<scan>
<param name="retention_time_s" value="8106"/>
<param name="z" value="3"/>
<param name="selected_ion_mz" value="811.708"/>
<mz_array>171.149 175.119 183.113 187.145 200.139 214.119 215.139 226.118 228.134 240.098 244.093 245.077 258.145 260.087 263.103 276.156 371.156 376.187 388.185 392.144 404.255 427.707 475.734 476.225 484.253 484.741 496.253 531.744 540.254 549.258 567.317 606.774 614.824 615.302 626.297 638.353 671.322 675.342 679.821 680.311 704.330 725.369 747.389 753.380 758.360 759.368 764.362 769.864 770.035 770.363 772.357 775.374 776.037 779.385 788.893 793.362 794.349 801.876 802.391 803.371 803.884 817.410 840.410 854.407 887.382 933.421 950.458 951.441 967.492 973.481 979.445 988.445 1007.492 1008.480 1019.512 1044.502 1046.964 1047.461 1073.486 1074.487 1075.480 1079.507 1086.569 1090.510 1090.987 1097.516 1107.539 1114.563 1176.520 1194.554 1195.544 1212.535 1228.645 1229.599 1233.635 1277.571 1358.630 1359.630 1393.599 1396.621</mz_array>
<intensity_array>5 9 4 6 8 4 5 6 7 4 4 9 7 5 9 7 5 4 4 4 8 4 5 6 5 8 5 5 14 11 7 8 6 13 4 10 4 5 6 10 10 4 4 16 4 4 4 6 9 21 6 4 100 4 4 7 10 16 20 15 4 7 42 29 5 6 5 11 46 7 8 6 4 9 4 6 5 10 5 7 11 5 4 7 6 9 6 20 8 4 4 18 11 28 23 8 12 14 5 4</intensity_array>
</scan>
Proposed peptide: [Carbamyl]-VVSM[Oxidation]PC[Carbamidomethyl]VELFDEQSDAYKEK
Confidence: 0.85
PTMs: carbamylation on the N-terminus, oxidation on M4 and carbamidomethylation on C6 | Molecular formula: C104H161N25O38S2 | Backbone bonds with an ion: 11 of 19 | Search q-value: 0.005 | Order not fixed by the main ion series: V1-M4, P5-L9, E19-K20
Fragment ions:
y7: 840.41
y10: 1212.54
y6: 753.38
y11: 1359.63
y9-H2O 2+: 540.25
y8-NH3: 951.44
y9 2+: 549.26
y5: 638.35
y11 2+: 680.31
y9: 1097.52
y10 2+: 606.77
y8 2+: 484.74
y16 2+: 979.45
y3: 404.26
y2: 276.16
y2-H2O: 258.15
b9: 1074.49
y4: 567.32
b4: 476.23
y8-H2O 2+: 475.73
y9-H2O: 1079.51
y8-H2O: 950.46
int(FDE): 392.14
int(LFD): 376.19

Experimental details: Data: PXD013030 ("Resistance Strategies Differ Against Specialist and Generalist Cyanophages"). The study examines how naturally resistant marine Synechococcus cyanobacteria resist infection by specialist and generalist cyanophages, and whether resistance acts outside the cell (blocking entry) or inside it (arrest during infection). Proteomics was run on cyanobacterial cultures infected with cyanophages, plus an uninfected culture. Sample details: organism: Synechococcus; treatment: cyanophage infection. Proteins were subjected to digestion with trypsin. Fragment spectra were generated by HCD and measured on Q Exactive.